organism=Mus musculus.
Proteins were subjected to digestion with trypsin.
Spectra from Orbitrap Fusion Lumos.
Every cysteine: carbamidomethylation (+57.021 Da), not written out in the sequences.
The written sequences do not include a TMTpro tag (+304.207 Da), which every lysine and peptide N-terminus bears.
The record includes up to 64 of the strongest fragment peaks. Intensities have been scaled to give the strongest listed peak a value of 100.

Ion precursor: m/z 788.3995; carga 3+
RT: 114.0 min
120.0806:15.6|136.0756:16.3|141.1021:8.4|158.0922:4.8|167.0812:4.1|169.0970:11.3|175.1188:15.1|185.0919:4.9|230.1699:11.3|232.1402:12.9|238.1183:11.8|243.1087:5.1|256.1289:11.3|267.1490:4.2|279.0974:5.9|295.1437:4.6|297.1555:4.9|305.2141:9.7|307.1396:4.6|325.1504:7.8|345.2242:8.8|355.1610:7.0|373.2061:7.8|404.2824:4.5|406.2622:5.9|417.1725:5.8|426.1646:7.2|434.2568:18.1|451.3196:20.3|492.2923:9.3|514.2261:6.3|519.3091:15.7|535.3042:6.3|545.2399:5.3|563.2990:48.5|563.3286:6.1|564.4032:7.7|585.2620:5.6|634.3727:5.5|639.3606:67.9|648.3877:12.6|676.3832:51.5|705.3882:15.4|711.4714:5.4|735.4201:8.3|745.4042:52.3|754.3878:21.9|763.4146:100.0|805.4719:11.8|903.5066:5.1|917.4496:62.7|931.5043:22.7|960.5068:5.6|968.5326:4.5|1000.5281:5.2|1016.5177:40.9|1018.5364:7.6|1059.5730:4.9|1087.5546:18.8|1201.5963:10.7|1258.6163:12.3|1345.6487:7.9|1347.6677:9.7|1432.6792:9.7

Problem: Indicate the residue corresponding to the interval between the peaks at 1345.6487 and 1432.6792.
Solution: The gap equals 87.0305 and corresponds to serine (S), which has a residue mass of 87.0320.

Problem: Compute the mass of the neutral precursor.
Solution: (m/z − 1.00728) × 3 = 2362.177 Da.

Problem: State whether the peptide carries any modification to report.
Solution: None.

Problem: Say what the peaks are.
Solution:
b(4)+	763.4146
y(5)+	639.3606
y(7)+	917.4496
b(4)-H2O+	745.4042
b(3)+	676.3832
b(2)+	563.2990
y(8)+	1016.5177
b(6)+	931.5043
y(6)+	754.3878
y(9)+	1087.5546
b(1)+	434.2568
immonium Y	136.0756
immonium F	120.0806
y(1)+	175.1188
y(2)+	232.1402
a(3)+	648.3877
y(11)+	1258.6163
int(SPA-H2O)	238.1183
int(PA)	169.0970
int(SPA)	256.1289
y(10)+	1201.5963
intact tag	305.2141
b(11)+	1347.6677
y(13)+	1432.6792
y(4)+	492.2923
y(3)+	345.2242
int(PA-CO)	141.1021
a(4)+	735.4201
y(12)+	1345.6487
b(7)+	1018.5364
int(YDF)	426.1646
a(2)+	535.3042
int(PASSGN)	514.2261
a(1)+	406.2622
int(YD)	279.0974
b(7)-H2O+	1000.5281
a(6)+	903.5066
int(GNA)	243.1087
int(SP)	185.0919
y(1)-NH3+	158.0922
int(FF)	295.1437
int(FF-CO)	267.1490
int(SP-H2O)	167.0812

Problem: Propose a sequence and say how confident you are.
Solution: EELSPASSGNAVYDFFIGR
Conf.: confident
Competing matches: none

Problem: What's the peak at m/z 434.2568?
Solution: The signal at m/z 434.2568 corresponds to b(1)+, namely the first residue (E), charge 1+.